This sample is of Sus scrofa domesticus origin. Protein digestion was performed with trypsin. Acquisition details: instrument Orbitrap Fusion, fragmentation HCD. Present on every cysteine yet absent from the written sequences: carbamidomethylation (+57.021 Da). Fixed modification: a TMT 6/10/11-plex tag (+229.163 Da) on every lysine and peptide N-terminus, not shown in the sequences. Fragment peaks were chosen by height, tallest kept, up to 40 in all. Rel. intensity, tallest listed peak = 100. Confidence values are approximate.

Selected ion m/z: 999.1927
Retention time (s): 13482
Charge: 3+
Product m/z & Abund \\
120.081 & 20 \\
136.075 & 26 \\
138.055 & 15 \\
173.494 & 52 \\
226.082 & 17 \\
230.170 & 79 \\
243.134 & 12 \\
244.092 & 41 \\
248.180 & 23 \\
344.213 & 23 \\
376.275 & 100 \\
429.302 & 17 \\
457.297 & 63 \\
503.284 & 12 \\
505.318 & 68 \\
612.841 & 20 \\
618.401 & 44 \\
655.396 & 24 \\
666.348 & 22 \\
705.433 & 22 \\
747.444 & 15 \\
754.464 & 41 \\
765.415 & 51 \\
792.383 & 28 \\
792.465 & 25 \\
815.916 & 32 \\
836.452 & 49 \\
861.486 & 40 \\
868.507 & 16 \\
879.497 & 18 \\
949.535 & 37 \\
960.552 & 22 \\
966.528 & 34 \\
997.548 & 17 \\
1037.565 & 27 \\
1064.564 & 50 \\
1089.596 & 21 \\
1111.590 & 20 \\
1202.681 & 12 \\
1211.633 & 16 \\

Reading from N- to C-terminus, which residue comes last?
Lysine (K)

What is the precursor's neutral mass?
The expression (m/z − 1.00728) × 3 evaluates to 2994.556 Da.

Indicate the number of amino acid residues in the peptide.
Peptide length = 21 residues.

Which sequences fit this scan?
* NIPTVNENLENYYLEVNELEK (99%)

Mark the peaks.
376.275 (y1), 230.170 (whole tag), 505.318 (y2), 457.297 (b2), 618.401 (y3), 244.092 (int(NE)), 754.464 (b5), 861.486 (y5), 136.075 (Imm-Y), 655.396 (b4), 344.213 (b1), 960.552 (y6), 1089.596 (y7), 1111.590 (b8), 226.082 (int(NE-H2O)), 429.302 (a2), 997.548 (b7), 868.507 (b6), 747.444 (y4), 1202.681 (y8), 243.134 (int(LE))